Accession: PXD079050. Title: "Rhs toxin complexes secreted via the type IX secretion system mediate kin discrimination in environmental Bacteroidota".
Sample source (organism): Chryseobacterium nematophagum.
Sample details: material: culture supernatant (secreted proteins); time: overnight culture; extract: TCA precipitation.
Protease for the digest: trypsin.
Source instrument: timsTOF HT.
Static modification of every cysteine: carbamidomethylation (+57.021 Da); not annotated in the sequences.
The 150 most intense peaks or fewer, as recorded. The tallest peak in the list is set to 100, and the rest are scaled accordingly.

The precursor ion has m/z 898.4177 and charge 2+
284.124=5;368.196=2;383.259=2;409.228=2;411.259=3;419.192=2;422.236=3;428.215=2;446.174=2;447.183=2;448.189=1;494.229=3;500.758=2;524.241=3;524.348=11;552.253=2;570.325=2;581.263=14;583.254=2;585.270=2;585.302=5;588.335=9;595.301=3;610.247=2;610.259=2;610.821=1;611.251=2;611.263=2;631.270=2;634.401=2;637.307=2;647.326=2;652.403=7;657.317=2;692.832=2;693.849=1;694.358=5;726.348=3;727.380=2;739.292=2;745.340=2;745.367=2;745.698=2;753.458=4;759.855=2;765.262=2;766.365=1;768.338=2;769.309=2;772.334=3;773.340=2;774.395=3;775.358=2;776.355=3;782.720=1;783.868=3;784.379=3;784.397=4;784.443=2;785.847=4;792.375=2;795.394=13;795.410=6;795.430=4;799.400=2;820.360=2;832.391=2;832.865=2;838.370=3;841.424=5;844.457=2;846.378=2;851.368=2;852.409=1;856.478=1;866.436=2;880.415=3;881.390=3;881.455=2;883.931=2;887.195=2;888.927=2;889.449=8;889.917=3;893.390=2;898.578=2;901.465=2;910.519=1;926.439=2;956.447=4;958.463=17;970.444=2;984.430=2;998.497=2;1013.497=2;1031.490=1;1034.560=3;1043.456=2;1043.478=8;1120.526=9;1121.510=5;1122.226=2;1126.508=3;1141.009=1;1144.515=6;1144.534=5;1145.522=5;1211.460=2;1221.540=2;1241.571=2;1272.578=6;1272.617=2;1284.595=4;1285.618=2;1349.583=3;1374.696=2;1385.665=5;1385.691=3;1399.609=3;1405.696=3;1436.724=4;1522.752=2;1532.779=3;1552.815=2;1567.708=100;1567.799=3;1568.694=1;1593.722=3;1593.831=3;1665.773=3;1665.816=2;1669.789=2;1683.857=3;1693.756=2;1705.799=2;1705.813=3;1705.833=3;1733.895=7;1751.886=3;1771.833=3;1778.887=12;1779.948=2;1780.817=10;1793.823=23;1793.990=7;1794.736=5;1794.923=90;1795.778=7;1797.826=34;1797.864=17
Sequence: EVPAN[Deamidated]YYYTLGDAYR
Chance of being right: 98%
Elemental formula: C83H114N18O27 | Monoisotopic mass: 1794.8101 Da | Precursor mass error: +6.0 ppm | Intensity explained: 26% | Bonds covered: 9 of 14 | Stretches of unproven order: E1-V2, P3-A4, D12-R15
Peak annotations: 524.24 [y4], 581.26 [y5 +G], 694.36 [y6 +L], 795.39 [y7 +T], 958.46 [y8 +Y], 1121.51 [y9 +Y], 1284.60 [y10 +Y], 1399.61 [y11 +N[Deamidated]], 1567.71 [y13 +PA], 838.37 [b7], 1272.58 [b11], 552.25 [y9-18^2], 775.36 [y13-18^2], 494.23 [b5-18], 820.36 [b7-18], 284.12 [internal-PAN[Deamidated]], 610.25 [internal-PAN[Deamidated]YY]